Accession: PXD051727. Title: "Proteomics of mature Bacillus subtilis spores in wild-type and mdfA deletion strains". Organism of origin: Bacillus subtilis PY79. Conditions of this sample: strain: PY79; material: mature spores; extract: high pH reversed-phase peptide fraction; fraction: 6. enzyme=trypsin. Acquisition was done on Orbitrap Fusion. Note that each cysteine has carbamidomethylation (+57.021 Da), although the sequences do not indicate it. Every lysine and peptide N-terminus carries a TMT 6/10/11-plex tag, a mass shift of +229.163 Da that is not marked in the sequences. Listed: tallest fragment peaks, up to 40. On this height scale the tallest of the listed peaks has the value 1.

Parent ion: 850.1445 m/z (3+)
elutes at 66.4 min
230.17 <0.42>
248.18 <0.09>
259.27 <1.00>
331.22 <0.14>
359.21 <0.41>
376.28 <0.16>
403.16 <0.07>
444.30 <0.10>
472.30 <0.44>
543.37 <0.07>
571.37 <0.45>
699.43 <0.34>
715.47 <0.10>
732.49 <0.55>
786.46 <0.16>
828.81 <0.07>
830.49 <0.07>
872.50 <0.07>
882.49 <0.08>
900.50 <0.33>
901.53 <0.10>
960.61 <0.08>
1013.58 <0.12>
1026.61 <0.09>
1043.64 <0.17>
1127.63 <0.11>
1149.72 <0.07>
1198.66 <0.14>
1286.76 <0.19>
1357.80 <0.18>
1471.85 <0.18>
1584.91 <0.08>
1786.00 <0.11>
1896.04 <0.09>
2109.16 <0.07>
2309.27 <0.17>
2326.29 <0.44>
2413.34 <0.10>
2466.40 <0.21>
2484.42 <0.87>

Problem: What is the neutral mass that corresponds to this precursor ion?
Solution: 2547.412 Da [(m/z − 1.00728) × 3].

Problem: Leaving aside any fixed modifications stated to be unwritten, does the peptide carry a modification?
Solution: Yes. Reportable: oxidation on M13.

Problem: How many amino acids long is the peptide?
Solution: 19 amino acid residues.

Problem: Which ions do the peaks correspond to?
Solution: 376.28 = y1 +K; 732.49 = y4 +SLR; 960.61 = y6 +LD; 359.21 = b1 +E; 472.30 = b2 +L; 571.37 = b3 +V; 699.43 = b4 +Q; 786.46 = b5 +S; 900.50 = b6 +N; 1013.58 = b7 +L; 1127.63 = b8 +N; 1198.66 = b9 +A; 715.47 = y4-NH3; 830.49 = y5-NH3; 1043.64 = y7-CH4SO; 1286.76 = y10-CH4SO; 1357.80 = y11-CH4SO; 1471.85 = y12-CH4SO; 1786.00 = y15-CH4SO; 882.49 = b6-H2O; 2109.16 = b18-CH4SO; 331.22 = a1; 444.30 = a2; 543.37 = a3; 872.50 = a6; 828.81 = p-CH4SO(3+); 230.17 = tag ion

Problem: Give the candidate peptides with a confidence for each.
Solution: ELVQSNLNAGSVM(ox)LDSLRK
Certainty: 99%